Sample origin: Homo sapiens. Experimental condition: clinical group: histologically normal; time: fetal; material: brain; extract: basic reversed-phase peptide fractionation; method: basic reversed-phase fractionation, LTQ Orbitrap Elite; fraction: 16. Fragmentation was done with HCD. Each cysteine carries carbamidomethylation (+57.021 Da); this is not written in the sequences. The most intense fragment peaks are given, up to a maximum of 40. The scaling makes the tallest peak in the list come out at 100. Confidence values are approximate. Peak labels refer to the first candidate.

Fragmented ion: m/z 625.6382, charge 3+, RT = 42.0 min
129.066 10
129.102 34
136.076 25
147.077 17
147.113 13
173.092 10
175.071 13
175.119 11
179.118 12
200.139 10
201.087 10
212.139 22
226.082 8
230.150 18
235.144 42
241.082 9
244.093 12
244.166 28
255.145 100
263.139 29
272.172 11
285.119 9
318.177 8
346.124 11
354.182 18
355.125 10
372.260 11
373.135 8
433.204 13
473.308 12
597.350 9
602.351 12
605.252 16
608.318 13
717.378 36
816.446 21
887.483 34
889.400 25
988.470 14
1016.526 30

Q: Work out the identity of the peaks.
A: {"147.11": "y1", "244.17": "y2", "372.26": "y3", "473.31": "y4", "602.35": "y5", "717.38": "y6", "816.45": "y7", "887.48": "y8", "1016.53": "y9", "175.07": "b2", "129.10": "y1-H2O", "285.12": "b3-H2O", "147.08": "a2", "346.12": "internal-DET", "355.13": "internal-EEN-H2O", "373.14": "internal-EEN"}

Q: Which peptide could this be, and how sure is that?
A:
1. SSQAEENIEAVDETKPK (prob. 99%)

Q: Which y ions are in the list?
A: y1, y2, y3, y4, y5, y6, y7, y8 and y9.